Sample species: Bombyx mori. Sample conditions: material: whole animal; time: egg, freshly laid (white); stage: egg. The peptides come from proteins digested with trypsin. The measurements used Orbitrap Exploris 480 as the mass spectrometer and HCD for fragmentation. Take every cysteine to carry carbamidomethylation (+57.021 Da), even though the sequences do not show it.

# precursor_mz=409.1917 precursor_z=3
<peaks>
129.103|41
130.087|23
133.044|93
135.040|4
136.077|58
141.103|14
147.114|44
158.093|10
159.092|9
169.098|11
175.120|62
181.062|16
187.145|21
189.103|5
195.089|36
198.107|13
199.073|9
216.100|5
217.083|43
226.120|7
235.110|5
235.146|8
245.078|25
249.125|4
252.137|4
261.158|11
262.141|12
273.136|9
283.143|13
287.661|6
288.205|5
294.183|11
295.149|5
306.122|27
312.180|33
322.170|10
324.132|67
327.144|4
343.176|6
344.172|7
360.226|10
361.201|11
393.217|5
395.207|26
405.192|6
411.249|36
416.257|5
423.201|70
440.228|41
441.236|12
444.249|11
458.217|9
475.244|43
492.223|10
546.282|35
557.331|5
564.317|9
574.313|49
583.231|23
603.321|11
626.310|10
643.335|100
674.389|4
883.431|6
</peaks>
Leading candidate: HGEVCPANWR
Confidence: 99%
Modifications: only the fixed ones; Chemical formula: C52H76N18O15S; Theoretical neutral mass: 1224.5458 Da; Error: +6.1 ppm; Bonds covered: 8 of 9; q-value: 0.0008; Organism: Bombyx mori; Neutral mass: 1224.553 Da; Residues whose order the peaks leave open: H1-G2
Explained peaks: 175.120 is y1 | 361.201 is y2 | 475.244 is y3 | 546.282 is y4 | 643.335 is y5 | 322.170 is y5(2+) | 195.089 is b2 | 324.132 is b3 | 423.201 is b4 | 583.231 is b5 | 158.093 is y1-NH3 | 344.172 is y2-NH3 | 458.217 is y3-NH3 | 626.310 is y5-NH3 | 306.122 is b3-H2O | 405.192 is b4-H2O | 395.207 is a4 | 283.143 is PAN internal | 133.044 is imm(C(cam)) | 159.092 is imm(W)